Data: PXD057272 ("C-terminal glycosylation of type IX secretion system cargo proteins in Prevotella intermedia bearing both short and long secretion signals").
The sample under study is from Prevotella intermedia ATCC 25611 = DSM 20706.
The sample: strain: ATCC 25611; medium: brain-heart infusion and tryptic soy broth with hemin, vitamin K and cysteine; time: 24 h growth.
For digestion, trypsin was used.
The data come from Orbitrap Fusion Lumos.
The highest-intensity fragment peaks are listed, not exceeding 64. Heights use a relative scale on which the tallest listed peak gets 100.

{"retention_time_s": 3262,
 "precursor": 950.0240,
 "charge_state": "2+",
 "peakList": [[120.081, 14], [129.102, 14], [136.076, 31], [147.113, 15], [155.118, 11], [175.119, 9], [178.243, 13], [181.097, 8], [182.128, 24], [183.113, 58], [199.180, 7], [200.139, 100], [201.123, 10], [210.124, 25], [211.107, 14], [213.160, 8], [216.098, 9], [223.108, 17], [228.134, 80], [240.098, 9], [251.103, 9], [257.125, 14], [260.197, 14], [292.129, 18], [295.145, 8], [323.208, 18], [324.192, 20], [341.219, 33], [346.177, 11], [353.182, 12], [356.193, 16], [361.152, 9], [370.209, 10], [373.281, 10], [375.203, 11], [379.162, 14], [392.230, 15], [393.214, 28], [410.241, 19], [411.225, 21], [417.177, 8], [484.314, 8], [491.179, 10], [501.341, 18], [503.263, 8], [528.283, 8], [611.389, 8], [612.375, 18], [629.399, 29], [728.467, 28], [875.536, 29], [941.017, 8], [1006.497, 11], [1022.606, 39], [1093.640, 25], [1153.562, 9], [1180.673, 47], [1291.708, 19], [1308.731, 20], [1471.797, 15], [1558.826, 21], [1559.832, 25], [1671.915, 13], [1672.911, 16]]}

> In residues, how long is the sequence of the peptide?
16 residues in total.

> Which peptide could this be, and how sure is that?
QVLSYQSAFFVQQLLK (99%)

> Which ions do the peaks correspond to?
200.139 -> a2, 228.134 -> b2, 183.113 -> int(LS-H2O), 1180.673 -> y10, 1022.606 -> y8, 341.219 -> b3, 136.076 -> immonium Y, 629.399 -> y5, 875.536 -> y7, 728.467 -> y6, 210.124 -> b2-H2O, 1093.640 -> y9, 1559.832 -> y13 M+1, 411.225 -> b4-NH3, 1558.826 -> y13, 1308.731 -> y11, 324.192 -> b3-NH3, 410.241 -> b4-H2O, 1291.708 -> y11-NH3, 323.208 -> b3-H2O, 292.129 -> int(YQ), 612.375 -> y5-NH3, 501.341 -> y4, 223.108 -> int(SY-CO), 1672.911 -> y14 M+1, 356.193 -> int(VQQ), 1471.797 -> y12, 147.113 -> y1, 379.162 -> int(SYQ), 120.081 -> immonium F, 260.197 -> y2, 257.125 -> int(QQ), 211.107 -> b2-NH3, 129.102 -> y1-H2O, 1671.915 -> y14, 1006.497 -> b9-H2O, 375.203 -> int(FVQ), 373.281 -> y3, 201.123 -> int(LS), 370.209 -> int(QQL), 216.098 -> int(QS), 361.152 -> int(SYQ-H2O), 1153.562 -> b10-H2O, 251.103 -> int(SY), 295.145 -> int(FF), 941.017 -> precursor-H2O++, 213.160 -> int(VL), 503.263 -> int(FVQQ), 484.314 -> y4-NH3

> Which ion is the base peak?
The ion a2 gives the peak at m/z 200.139; it corresponds to the first 2 residues (QV), charge 1+, minus CO.